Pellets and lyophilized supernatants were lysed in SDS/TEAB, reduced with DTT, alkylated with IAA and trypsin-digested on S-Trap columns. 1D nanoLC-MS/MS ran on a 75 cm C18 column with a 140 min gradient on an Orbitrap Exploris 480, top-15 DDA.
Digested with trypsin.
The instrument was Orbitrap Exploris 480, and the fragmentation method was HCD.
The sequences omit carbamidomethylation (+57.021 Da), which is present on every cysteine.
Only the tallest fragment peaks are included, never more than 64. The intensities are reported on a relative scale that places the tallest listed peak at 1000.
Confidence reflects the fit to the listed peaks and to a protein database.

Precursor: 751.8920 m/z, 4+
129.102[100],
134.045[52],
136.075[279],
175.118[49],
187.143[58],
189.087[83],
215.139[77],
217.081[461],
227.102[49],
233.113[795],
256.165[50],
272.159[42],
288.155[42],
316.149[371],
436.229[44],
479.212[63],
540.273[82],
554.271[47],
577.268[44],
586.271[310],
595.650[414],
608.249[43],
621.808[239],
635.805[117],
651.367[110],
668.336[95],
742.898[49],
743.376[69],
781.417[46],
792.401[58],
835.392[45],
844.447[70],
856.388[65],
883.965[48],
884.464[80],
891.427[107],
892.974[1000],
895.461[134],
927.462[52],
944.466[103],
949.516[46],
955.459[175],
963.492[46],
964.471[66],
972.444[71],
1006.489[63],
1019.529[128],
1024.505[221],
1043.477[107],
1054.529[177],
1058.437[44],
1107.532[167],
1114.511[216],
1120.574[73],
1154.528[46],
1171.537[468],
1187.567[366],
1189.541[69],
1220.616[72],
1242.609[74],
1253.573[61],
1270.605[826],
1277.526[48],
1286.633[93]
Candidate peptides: {"LTN[+0.9840]GKEVNSYIPGEGHNLQEHSIVLVR": "weak, 50%", "LTNGKEVN[+0.9840]SYIPGEGHNLQEHSIVLVR": "very weak, 10%"}
Same sequence; the site is what is uncertain.
Neutral mass: 3003.539 Da
Fragment annotation for the first candidate:
imm. Y: 136.08
y1+: 175.12
a2+: 187.14
b2+: 215.14
b10++: 554.27
y16+++: 595.65
y13-NH3++: 742.90
y15++: 844.45
y16-H2O++: 883.97
y16-NH3++: 884.46
y16++: 892.97
b9+: 944.47
y17++: 949.52
b10+: 1107.53
b11+: 1220.62